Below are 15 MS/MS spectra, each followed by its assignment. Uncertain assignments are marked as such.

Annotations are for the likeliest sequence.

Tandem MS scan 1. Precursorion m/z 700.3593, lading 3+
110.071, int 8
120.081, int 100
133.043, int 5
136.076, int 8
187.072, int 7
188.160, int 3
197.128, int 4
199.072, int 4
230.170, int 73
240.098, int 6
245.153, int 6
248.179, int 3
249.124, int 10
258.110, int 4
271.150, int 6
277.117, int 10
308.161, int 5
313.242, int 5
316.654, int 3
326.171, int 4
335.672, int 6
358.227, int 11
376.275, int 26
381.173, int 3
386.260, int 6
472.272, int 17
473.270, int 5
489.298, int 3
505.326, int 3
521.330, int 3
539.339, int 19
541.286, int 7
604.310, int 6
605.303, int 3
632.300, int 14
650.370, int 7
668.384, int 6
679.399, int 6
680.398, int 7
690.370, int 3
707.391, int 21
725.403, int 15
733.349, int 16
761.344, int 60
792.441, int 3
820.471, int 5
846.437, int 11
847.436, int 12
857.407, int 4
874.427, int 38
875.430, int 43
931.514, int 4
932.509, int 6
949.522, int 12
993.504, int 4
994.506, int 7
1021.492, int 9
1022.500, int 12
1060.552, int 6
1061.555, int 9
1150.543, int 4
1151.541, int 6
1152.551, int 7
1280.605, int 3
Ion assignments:
- 120.081: immonium F
- 133.043: immonium C(cam)
- 136.076: immonium Y
- 187.072: GE internal
- 230.170: cleaved tag
- 249.124: FE-CO internal
- 277.117: FE internal
- 358.227: b1
- 376.275: y1
- 472.272: b2
- 521.330: y2-H2O
- 539.339: y2
- 604.310: a3
- 632.300: b3
- 650.370: y3-H2O
- 668.384: y3
- 707.391: y4-H2O
- 725.403: y4
- 733.349: a4
- 761.344: b4
- 820.471: y5-H2O
- 846.437: a5
- 857.407: b5-NH3
- 874.427: b5
- 931.514: y6-H2O
- 949.522: y6
- 993.504: a6
- 1021.492: b6
- 1060.552: y7-H2O
- 1150.543: b7
Sequences that fit:
#1 [+229.1629]-QNC[+57.0215]ELFEQ[-17.0265]LGEYK[+229.1629] - 40%

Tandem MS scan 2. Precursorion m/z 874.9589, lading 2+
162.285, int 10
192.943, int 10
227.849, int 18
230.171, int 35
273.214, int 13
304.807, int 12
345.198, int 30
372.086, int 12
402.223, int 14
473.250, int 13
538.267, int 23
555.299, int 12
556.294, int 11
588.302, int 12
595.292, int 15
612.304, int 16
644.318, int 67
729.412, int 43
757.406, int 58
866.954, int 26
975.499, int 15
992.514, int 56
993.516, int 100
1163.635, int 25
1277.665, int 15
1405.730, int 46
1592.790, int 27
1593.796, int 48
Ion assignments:
- 230.171: cleaved tag
- 345.198: b1
- 402.223: b2
- 473.250: b3
- 538.267: y5-NH3
- 555.299: y5
- 595.292: y6-NH3
- 612.304: y6
- 644.318: b5
- 729.412: a6
- 757.406: b6
- 975.499: y10-NH3
- 992.514: y10
Sequences that fit:
#1 [+229.1629]-DGANGIP[+15.9949]GPIGP[+15.9949]P[+15.9949]GPR - 15%
#2 [+229.1629]-DGANGIP[+15.9949]GPIGPP[+15.9949]GP[+15.9949]R - 15%
The doubt is over which residue is modified.

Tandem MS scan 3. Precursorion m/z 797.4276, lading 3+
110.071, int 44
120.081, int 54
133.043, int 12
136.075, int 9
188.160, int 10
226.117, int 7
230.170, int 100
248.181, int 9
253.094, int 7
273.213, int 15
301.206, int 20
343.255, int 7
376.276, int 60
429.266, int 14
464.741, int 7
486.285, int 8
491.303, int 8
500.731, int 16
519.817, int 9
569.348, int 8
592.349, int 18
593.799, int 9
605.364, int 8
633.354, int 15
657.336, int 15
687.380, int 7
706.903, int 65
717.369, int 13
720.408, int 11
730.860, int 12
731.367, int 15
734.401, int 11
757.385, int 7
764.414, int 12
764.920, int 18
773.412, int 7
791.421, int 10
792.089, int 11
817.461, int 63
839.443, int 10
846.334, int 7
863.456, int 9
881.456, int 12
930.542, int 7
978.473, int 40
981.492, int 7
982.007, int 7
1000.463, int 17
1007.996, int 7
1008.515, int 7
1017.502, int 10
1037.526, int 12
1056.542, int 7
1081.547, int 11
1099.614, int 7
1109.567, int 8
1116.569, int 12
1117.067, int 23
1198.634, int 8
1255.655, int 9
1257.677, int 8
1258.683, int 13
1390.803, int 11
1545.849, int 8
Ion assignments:
- 120.081: immonium F
- 230.170: cleaved tag
- 273.213: a1
- 301.206: b1
- 376.276: y1
- 429.266: b2
- 486.285: b3
- 491.303: y2
- 592.349: y3
- 605.364: a4
- 633.354: b4
- 717.369: b5-NH3
- 720.408: y4
- 734.401: b5
- 764.414: y11²⁺
- 764.920: y11²⁺ iso1
- 791.421: precursor-H2O³⁺
- 817.461: y5
- 863.456: b6
- 930.542: y6
- 981.492: y15²⁺
- 1000.463: b7
- 1390.803: y10
Sequences that fit:
#1 [+229.1629]-AQGFTEDTIVFLPQTDK[+229.1629] + a sodium ion in place of a proton (+21.982 Da) (site open) - 90%

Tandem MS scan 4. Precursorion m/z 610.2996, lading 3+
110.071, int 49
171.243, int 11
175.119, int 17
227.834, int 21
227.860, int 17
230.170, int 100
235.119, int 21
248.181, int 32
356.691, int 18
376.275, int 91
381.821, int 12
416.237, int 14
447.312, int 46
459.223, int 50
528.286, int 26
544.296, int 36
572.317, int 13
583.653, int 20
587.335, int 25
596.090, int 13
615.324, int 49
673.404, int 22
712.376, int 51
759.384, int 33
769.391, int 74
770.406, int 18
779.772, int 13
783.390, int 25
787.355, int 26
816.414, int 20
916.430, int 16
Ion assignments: nothing assigned
Sequences that fit: no confident match

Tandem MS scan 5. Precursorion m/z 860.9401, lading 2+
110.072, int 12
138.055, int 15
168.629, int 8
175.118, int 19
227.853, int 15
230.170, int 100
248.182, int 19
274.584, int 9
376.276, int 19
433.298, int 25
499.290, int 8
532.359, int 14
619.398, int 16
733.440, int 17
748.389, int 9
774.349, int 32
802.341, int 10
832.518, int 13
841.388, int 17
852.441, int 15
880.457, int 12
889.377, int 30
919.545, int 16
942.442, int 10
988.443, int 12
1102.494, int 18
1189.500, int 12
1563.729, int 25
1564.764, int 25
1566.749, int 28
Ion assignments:
- 230.170: cleaved tag
- 376.276: y1
- 433.298: y2
- 532.359: y3
- 619.398: y4
- 733.440: y5
- 774.349: a4
- 802.341: b4
- 832.518: y6
- 852.441: precursor-NH3²⁺
- 889.377: b5
- 919.545: y7
- 988.443: b6
- 1102.494: b7
- 1189.500: b8
Sequences that fit:
#1 [+229.1629]-C[+57.0215]DE[-18.0106]WSVNSVGK[+229.1629] - 45%
#2 [+229.1629]-C[+57.0215]D[-18.0106]EWSVNSVGK[+229.1629] - 40%
The doubt is over which residue is modified.

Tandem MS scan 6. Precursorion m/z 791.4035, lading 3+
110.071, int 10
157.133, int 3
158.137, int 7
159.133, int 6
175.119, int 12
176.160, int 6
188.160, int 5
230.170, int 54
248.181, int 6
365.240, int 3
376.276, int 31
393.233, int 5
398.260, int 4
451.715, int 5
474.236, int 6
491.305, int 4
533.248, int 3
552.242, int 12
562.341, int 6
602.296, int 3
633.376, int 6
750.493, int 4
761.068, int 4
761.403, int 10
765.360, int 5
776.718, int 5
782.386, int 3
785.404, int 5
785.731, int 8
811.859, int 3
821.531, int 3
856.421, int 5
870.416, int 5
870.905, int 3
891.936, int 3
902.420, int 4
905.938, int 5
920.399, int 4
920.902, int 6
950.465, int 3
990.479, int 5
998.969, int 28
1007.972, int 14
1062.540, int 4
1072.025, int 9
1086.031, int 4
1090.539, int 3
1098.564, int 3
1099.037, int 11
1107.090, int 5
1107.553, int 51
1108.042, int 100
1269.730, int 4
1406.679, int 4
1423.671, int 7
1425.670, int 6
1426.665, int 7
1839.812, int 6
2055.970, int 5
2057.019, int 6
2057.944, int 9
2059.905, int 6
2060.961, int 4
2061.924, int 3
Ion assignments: nothing assigned
Sequences that fit: unidentified

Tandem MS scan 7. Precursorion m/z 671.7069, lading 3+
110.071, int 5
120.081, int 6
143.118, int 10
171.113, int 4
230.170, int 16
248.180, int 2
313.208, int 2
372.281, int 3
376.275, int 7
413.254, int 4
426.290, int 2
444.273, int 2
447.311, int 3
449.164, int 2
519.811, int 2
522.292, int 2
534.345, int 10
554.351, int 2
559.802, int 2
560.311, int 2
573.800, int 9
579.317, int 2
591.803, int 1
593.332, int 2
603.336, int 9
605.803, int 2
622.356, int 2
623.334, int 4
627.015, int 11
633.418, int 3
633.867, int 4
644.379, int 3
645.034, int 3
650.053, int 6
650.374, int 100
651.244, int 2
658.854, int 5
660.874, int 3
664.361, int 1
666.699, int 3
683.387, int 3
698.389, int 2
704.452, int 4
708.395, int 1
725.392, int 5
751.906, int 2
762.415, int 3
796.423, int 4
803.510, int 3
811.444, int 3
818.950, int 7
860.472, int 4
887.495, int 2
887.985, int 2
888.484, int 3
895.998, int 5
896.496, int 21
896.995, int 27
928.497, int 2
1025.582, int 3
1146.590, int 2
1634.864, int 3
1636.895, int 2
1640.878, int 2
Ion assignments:
- 230.170: cleaved tag
- 376.275: y1
- 426.290: b2-CH4SO
- 447.311: y2
- 534.345: y3
- 554.351: b3-CH4SO
- 633.418: y4
- 633.867: y10²⁺
- 650.374: precursor-CH4SO³⁺
- 698.389: y11²⁺
- 704.452: y5
- 762.415: y12²⁺
- 803.510: y6
- 818.950: y13²⁺
- 1025.582: y8
- 1146.590: b8-CH4SO
- 1636.895: y13
Sequences that fit:
#1 [+229.1629]-M[+15.9949]LQEQLAEVAVSAK[+229.1629] with a sodium ion in place of a proton (+21.982 Da); the site is not settled - 40%

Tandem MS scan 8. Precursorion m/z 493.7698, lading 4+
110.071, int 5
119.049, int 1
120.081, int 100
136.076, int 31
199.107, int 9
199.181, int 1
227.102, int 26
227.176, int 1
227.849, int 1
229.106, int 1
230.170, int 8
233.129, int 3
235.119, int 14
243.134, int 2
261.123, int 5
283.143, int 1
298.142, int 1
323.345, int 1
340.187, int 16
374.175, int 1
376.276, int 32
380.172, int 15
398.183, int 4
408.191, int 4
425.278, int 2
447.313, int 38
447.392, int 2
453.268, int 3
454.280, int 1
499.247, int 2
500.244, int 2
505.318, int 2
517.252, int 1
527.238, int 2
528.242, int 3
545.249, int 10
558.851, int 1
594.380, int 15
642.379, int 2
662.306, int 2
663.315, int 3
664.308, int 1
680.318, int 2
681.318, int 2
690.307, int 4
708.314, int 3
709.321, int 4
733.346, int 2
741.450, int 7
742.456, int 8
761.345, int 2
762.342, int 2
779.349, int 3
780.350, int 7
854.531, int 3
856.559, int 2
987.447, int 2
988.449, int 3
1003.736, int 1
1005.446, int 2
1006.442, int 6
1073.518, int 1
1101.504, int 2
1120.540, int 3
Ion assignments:
- 110.071: immonium H
- 120.081: immonium F
- 136.076: immonium Y
- 199.107: PE-CO internal
- 199.181: LL-CO internal
- 227.102: PE internal
- 227.176: LL internal
- 230.170: cleaved tag
- 233.129: PY-CO internal
- 235.119: b2
- 243.134: EL internal
- 261.123: PY internal
- 298.142: APE internal
- 340.187: PEL internal
- 376.276: y1
- 380.172: b3-H2O
- 398.183: b3
- 408.191: PYF internal
- 447.313: y2
- 453.268: PELL internal
- 517.252: a4
- 527.238: b4-H2O
- 545.249: b4
- 594.380: y3
- 680.318: a5
- 690.307: b5-H2O
- 708.314: b5
- 741.450: y4
- 761.345: b6-H2O
- 779.349: b6
- 854.531: y5
- 1005.446: b8
Sequences that fit:
#1 HPYFYAPELLFFAK[+229.1629] - 99%
Modified residues: a TMT 6/10/11-plex tag on K14
Theoretical neutral mass: 1971.0497 Da
Intensity explained: 83%
Bond coverage: 11 of 13

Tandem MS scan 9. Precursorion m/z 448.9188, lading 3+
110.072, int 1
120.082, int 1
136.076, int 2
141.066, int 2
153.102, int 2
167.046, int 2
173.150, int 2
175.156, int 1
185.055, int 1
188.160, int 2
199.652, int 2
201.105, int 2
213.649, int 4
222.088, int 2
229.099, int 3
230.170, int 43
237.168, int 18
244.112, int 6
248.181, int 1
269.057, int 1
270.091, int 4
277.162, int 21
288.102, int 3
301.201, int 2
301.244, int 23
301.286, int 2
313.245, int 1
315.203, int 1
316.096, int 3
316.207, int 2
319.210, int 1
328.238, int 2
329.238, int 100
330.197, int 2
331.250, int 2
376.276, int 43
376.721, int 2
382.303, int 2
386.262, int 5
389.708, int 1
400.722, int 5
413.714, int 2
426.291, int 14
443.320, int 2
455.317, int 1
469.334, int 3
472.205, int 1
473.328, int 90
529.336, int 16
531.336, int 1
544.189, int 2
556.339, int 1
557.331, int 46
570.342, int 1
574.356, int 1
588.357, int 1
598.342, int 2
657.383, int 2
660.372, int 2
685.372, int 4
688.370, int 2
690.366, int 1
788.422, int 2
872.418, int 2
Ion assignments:
- 167.046: S[-18.0106]D-H2O internal
- 185.055: S[-18.0106]D internal
- 201.105: PM-CO internal
- 229.099: PM internal
- 230.170: cleaved tag
- 237.168: y2²⁺
- 301.244: a1
- 316.096: MS[-18.0106]D internal
- 329.238: b1
- 376.276: y1
- 426.291: b2
- 455.317: y2-H2O
- 473.328: y2
- 529.336: a3
- 544.189: PMMS[-18.0106]D internal
- 557.331: b3
- 570.342: y3-H2O
- 588.357: y3
- 660.372: a4
- 688.370: b4
- 788.422: y5
- 872.418: b6
Sequences that fit:
#1 [+229.1629]-VPMMS[-18.0106]DPK[+229.1629] - 75%
#2 [+229.1629]-VPMMSD[-18.0106]PK[+229.1629] - 10%
The doubt is over which residue is modified.

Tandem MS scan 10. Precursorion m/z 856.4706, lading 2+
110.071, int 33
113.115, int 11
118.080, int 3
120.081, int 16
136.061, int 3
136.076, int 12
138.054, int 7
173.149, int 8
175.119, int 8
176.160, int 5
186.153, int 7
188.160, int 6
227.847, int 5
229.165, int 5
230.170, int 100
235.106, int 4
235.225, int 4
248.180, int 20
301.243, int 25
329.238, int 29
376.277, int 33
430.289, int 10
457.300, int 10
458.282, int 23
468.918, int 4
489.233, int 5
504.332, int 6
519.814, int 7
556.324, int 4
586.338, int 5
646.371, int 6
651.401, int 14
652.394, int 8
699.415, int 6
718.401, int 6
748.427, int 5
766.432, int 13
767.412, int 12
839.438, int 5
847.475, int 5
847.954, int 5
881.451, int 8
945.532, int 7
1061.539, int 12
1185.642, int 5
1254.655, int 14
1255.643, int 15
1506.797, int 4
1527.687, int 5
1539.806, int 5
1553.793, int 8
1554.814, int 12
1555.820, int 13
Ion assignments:
- 120.081: immonium F
- 136.076: immonium Y
- 230.170: cleaved tag
- 301.243: a1
- 329.238: b1
- 376.277: y1
- 430.289: a2
- 458.282: b2
- 489.233: PYLD internal
- 504.332: y2
- 651.401: y3
- 718.401: b4
- 748.427: y4-H2O
- 766.432: y4
- 847.475: precursor-H2O²⁺
- 847.954: precursor-NH3²⁺
- 881.451: y5
- 1061.539: b7
- 1254.655: y8
Sequences that fit:
#1 [+229.1629]-VQ[+0.9840]PYLDDFQK[+229.1629] - 98%
Modified residues: a TMT 6/10/11-plex tag on the N-terminus, deamidation on Q2 and a TMT 6/10/11-plex tag on K10
Theoretical neutral mass: 1710.9234 Da
Intensity explained: 56%
Bond coverage: 8 of 9

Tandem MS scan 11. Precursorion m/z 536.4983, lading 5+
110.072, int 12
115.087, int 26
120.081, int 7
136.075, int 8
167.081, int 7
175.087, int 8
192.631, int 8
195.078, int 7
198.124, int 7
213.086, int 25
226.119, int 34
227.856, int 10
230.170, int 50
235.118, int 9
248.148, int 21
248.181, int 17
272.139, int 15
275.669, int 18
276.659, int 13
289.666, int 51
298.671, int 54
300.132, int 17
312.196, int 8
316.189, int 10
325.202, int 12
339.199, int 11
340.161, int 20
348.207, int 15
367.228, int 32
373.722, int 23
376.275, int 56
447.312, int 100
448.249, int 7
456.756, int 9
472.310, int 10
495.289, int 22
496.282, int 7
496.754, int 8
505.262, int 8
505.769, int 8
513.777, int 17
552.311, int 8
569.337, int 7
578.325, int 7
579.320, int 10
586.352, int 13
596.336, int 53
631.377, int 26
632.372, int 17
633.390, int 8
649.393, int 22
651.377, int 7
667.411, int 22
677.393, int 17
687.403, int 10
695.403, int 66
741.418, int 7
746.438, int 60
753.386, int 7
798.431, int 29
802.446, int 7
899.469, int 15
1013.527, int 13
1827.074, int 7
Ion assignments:
- 110.072: immonium H
- 198.124: PQ-CO internal
- 213.086: PD internal
- 226.119: PQ internal
- 230.170: cleaved tag
- 248.148: b2²⁺
- 272.139: P[+15.9949]W-CO internal
- 289.666: b3-H2O²⁺
- 298.671: b3²⁺
- 300.132: P[+15.9949]W internal
- 339.199: b4-H2O²⁺
- 340.161: PQN internal
- 348.207: b4²⁺
- 367.228: b1
- 373.722: y4²⁺
- 376.275: y1
- 447.312: y2
- 472.310: K[+229.1629]N internal
- 495.289: b2
- 496.282: y9³⁺
- 578.325: b3-H2O
- 586.352: GGK[+229.1629]N internal
- 596.336: b3
- 633.390: y3
- 667.411: a4
- 677.393: b4-H2O
- 695.403: b4
- 746.438: y4
Sequences that fit:
#1 [+229.1629]-HQTVPQNTGGK[+229.1629]NPDP[+15.9949]WAK[+229.1629] - 45%
#2 [+229.1629]-HQTVPQNTGGK[+229.1629]NPDPW[+15.9949]AK[+229.1629] - 30%
The doubt is over which residue is modified.

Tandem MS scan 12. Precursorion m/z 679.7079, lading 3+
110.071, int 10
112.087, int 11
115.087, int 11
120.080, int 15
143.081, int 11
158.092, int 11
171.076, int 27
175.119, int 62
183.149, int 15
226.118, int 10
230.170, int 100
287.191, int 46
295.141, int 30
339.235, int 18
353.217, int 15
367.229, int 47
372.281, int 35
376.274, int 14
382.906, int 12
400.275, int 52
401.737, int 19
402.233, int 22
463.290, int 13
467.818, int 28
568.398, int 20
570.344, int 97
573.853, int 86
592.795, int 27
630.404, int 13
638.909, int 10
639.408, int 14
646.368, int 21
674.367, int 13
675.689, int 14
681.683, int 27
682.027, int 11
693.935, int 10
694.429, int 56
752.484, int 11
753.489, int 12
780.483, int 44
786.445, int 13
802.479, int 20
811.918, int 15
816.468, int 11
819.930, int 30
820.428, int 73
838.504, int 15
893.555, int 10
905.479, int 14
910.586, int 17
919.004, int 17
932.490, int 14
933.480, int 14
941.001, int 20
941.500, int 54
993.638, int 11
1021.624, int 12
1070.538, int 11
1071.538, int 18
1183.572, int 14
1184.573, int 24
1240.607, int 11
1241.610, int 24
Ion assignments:
- 112.087: immonium R-NH3
- 120.080: immonium F
- 158.092: y1-NH3
- 175.119: y1
- 230.170: cleaved tag
- 287.191: b1
- 372.281: a2
- 400.275: b2
- 401.737: y7²⁺
- 570.344: b4
- 646.368: y6
- 752.484: a6
- 780.483: b6
- 1070.538: y10-NH3
- 1183.572: y11-NH3
- 1240.607: y12-NH3
Sequences that fit:
#1 [+229.1629]-GLP[+15.9949]GPLGP[+15.9949]P[+15.9949]GDRGPIGFR - 40%

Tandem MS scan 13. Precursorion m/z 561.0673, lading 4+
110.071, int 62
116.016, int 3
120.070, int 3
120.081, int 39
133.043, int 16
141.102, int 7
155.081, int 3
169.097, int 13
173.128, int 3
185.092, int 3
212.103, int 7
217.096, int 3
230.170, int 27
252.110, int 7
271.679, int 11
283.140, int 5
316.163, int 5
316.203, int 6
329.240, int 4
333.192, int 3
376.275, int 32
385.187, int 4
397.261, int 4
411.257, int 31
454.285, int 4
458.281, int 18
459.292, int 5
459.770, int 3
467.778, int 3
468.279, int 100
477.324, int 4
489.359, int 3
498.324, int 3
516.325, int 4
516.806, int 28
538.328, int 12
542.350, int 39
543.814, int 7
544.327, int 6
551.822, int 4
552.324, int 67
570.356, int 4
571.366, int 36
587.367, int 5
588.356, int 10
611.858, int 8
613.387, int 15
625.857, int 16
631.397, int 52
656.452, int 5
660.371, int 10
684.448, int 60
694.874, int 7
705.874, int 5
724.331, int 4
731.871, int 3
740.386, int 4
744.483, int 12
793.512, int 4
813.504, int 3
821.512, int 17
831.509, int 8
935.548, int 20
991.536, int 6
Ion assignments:
- 110.071: immonium H
- 120.081: immonium F
- 133.043: immonium C(cam)
- 141.102: PA-CO internal
- 155.081: AT[-18.0106] internal
- 169.097: PA internal
- 185.092: T[-18.0106]T internal
- 212.103: NP internal
- 230.170: cleaved tag
- 252.110: HN internal
- 271.679: y3-H2O²⁺
- 283.140: NPA internal
- 316.163: PAF internal
- 316.203: y4²⁺
- 329.240: b1
- 376.275: y1
- 411.257: b5²⁺
- 458.281: b2
- 459.770: b6-NH3²⁺
- 468.279: b6²⁺
- 477.324: y2
- 516.806: b7²⁺
- 542.350: y3-H2O
- 543.814: b8-NH3²⁺
- 552.324: b8²⁺
- 571.366: b3
- 613.387: y4-H2O
- 625.857: b9²⁺
- 631.397: y4
- 656.452: a4
- 684.448: b4
- 705.874: b10²⁺
- 740.386: b11-H2O²⁺
- 744.483: y5
- 793.512: a5
- 813.504: y6-H2O
- 821.512: b5
- 831.509: y6
- 935.548: b6
- 991.536: y7
Sequences that fit:
#1 [+229.1629]-VELLHNPAFC[+57.0215]SLAT[-18.0106]TK[+229.1629] - 85%
Modified residues: a TMT 6/10/11-plex tag on the N-terminus, carbamidomethylation on C10, dehydration on T14 and a TMT 6/10/11-plex tag on K16
Theoretical neutral mass: 2240.2393 Da
Intensity explained: 87%
Bond coverage: 14 of 15

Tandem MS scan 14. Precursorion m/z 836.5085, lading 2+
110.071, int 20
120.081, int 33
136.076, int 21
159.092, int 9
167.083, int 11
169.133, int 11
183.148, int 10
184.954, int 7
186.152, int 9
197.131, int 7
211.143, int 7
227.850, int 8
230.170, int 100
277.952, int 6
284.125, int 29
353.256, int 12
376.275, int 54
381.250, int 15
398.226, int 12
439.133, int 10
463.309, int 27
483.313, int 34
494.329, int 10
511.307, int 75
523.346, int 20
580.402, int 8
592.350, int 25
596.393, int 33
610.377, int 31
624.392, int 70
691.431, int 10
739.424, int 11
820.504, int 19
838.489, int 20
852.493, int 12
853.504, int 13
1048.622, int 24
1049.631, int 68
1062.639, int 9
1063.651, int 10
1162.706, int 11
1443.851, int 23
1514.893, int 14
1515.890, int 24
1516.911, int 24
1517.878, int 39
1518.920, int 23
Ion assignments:
- 120.081: immonium F
- 230.170: cleaved tag
- 376.275: y1
- 381.250: GLLP internal
- 398.226: b2
- 483.313: a3
- 511.307: b3
- 523.346: y2
- 596.393: a4
- 610.377: y3
- 624.392: b4
- 739.424: y4
- 820.504: b6
- 852.493: y5
- 1048.622: y7
- 1062.639: b8
- 1063.651: b8 iso1
Sequences that fit:
#1 [+229.1629]-Q[-17.0265]GLLPVLESFK[+229.1629] - 75%

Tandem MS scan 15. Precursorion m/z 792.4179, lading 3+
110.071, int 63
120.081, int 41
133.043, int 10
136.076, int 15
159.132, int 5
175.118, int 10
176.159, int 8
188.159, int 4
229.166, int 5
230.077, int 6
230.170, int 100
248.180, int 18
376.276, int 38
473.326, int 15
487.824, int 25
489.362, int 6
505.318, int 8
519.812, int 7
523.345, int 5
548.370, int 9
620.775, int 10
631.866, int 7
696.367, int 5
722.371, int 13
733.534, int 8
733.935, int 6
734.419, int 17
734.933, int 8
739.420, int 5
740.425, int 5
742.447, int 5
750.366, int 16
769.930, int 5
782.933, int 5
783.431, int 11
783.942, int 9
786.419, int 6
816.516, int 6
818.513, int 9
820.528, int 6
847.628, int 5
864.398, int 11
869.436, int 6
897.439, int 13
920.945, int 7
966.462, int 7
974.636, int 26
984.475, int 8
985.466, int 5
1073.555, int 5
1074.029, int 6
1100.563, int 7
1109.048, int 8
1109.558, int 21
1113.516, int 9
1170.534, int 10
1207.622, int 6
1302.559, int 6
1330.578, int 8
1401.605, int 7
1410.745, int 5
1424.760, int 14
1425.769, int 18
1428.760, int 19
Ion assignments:
- 120.081: immonium F
- 133.043: immonium C(cam)
- 230.170: cleaved tag
- 376.276: y1
- 487.824: y5²⁺
- 523.345: y6²⁺
- 631.866: y8²⁺
- 722.371: a4
- 733.534: y2
- 750.366: b4
- 786.419: precursor-H2O³⁺
- 897.439: b5
- 966.462: b6-H2O
- 974.636: y5
- 984.475: b6
- 1113.516: b7
- 1170.534: b8
- 1330.578: b9
- 1401.605: b10
Sequences that fit:
#1 [+229.1629]-FDE[-18.0106]FFSEGC[+57.0215]APGSK[+229.1629]K[+229.1629] - 45%
#2 [+229.1629]-FD[-18.0106]EFFSEGC[+57.0215]APGSK[+229.1629]K[+229.1629] - 40%
The doubt is over which residue is modified.

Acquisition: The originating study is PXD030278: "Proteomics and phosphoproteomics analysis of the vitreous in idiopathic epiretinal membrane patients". Sample organism: Homo sapiens. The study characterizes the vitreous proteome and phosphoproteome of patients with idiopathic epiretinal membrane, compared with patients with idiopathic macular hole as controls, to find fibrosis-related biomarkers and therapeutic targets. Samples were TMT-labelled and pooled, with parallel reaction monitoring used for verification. Recorded for this sample: material: vitreous humor. The enzyme used for digestion was trypsin. Fragmentation by HCD; spectra measured on Orbitrap Exploris 480.